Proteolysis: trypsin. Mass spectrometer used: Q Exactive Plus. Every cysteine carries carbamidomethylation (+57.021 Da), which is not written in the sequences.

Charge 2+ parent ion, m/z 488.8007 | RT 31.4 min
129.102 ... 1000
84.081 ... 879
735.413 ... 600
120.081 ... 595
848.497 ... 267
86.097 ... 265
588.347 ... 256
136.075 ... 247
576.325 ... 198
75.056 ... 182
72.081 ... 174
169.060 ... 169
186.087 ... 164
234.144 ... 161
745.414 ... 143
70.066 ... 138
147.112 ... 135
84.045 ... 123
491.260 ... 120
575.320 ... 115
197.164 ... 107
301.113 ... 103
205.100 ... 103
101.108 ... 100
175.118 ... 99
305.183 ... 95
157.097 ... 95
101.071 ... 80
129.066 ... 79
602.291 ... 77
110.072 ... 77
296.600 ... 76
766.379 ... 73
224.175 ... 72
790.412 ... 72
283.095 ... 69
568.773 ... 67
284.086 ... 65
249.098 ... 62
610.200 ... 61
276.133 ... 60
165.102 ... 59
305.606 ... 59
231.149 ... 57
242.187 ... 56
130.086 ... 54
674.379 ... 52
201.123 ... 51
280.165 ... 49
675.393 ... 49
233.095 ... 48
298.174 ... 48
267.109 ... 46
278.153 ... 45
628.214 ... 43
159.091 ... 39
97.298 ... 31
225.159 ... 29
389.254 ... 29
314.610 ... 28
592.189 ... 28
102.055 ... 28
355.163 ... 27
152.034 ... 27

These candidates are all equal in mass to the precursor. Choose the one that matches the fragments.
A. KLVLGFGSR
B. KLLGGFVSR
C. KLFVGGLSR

The peptide is KLFVGGLSR (C).

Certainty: 99%
Explained peaks: 84.081 [Imm-K-NH3], 735.413 [y7], 120.081 [Imm-F], 848.497 [y8], 86.097 [Imm-L/I], 588.347 [y6], 72.081 [Imm-V], 101.108 [a1], 175.118 [y1], 224.175 [b2-H2O], 242.187 [b2], 225.159 [b2-NH3], 389.254 [b3]